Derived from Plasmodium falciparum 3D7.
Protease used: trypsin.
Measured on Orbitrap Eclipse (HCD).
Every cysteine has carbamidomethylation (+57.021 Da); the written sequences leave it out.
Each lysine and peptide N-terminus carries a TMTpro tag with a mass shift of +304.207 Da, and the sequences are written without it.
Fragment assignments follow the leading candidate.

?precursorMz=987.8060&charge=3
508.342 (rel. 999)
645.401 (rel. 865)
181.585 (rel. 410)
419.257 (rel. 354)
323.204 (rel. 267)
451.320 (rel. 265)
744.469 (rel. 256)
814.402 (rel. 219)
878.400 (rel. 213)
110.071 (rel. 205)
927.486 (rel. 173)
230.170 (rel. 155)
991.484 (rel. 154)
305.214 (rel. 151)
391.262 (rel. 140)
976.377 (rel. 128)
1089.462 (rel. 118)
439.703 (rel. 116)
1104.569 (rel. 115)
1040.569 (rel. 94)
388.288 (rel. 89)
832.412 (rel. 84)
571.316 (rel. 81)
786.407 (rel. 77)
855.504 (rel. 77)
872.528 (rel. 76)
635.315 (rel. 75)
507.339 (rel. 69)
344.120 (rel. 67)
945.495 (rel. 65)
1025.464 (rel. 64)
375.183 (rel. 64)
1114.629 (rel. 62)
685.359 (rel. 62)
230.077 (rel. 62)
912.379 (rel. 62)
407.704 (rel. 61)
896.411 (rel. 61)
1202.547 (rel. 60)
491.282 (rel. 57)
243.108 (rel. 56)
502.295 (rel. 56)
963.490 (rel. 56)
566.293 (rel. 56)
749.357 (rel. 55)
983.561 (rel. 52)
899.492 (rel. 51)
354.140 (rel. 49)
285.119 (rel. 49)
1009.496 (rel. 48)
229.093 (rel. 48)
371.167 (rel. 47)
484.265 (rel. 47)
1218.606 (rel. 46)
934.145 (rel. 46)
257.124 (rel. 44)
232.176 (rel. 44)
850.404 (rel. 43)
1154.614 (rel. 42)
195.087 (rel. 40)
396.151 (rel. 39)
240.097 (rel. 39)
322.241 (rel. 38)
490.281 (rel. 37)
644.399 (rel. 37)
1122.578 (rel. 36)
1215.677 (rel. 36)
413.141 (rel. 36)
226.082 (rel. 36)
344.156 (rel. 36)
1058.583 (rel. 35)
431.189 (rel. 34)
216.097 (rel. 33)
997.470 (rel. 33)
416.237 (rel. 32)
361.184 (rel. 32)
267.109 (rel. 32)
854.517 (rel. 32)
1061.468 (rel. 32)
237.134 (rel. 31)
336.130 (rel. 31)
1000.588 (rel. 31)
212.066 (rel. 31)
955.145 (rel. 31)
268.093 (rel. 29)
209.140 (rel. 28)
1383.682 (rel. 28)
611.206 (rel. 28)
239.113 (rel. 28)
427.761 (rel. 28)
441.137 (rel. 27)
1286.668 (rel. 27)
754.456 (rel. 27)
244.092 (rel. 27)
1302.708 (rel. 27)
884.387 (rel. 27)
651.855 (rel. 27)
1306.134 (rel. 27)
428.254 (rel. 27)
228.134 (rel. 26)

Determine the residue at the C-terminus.
That is lysine (K).

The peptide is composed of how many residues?
20 residues in total.

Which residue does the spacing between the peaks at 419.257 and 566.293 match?
A difference of 147.036 is observed; it matches methionine (M) with oxidation, residue mass 147.035.

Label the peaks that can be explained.
451.320 is y(1) +K | 508.342 is y(2) +G | 645.401 is y(3) +H | 323.204 is y(3)(2+) | 744.469 is y(4) +V | 872.528 is y(5) +Q | 1000.588 is y(6) +Q | 1114.629 is y(7) +N | 1215.677 is y(8) +T | 1302.708 is y(9) +S | 651.855 is y(9)(2+) | 419.257 is b(1) +N | 566.293 is b(2) +M[Oxidation] | 976.377 is b(5) +S[Phospho]NE | 1089.462 is b(6) +I | 1202.547 is b(7) +I | 855.504 is y(5)-NH3 | 428.254 is y(5)-NH3(2+) | 983.561 is y(6)-NH3 | 814.402 is y(12)-H2O(2+) | 502.295 is b(2)-CH4SO | 635.315 is b(3)-H3PO4 | 749.357 is b(4)-H3PO4 | 878.400 is b(5)-H3PO4 | 912.379 is b(5)-CH4SO | 991.484 is b(6)-H3PO4 | 1025.464 is b(6)-CH4SO | 1104.569 is b(7)-H3PO4 | 1218.606 is b(8)-H3PO4 | 391.262 is a(1) | 1061.468 is a(6) | 955.145 is parent-H3PO4(3+) | 195.087 is int. HG | 209.140 is int. VH-CO | 216.097 is int. TN | 226.082 is int. NE-H2O | 228.134 is int. IN | 229.093 is int. NN | 230.077 is int. ND | 237.134 is int. VH | 243.108 is int. NQ | 244.092 is int. NE | 257.124 is int. QQ | 344.120 is int. NND | 344.156 is int. TNQ | 371.167 is int. NQQ | 431.189 is int. STNQ | 110.071 is imm H | 305.214 is tag ion

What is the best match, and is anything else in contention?
NM[Oxidation]S[Phospho]NEIINNDNSTNQQVHGK [very strong]

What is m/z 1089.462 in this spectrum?
m/z 1089.462 = b(6); the first 6 residues (NMSNEI), charge 1+.

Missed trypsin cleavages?
No.